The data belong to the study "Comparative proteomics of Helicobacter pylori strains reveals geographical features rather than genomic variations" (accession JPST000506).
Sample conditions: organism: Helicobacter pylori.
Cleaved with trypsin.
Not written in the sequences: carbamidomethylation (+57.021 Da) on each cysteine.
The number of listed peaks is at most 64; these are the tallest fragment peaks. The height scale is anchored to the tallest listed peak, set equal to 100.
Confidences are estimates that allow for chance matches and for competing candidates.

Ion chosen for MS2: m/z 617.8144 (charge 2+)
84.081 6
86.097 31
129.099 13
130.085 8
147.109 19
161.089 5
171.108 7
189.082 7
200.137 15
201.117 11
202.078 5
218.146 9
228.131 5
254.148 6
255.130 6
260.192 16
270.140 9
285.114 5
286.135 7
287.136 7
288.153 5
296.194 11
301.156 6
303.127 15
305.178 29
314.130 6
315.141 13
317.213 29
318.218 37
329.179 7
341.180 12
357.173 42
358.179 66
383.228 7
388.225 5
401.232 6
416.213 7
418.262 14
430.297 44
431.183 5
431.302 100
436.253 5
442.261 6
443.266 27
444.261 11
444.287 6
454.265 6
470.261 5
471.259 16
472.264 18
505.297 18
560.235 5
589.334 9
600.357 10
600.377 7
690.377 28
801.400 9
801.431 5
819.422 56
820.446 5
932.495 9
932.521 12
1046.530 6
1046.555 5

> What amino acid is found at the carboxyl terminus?
Lysine, symbol K.

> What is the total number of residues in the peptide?
11 amino acid residues.

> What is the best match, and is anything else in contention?
TSNIETSNQIK [99%]

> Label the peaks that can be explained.
imm K-NH3	84.08
imm L/I	86.10
y1-NH3	130.09
a2	161.09
y2	260.19
b3-H2O	285.11
b3	303.13
internal NIE	357.17
b4	416.21
y5	589.33
y6	690.38
y7-H2O	801.40
y7	819.42
y8	932.50
y9	1046.56

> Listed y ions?
y2, y5, y6, y7, y8 and y9.

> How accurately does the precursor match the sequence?
The calculated m/z equals 617.8173; accordingly, the error equals -4.7 ppm.

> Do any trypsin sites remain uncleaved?
None present.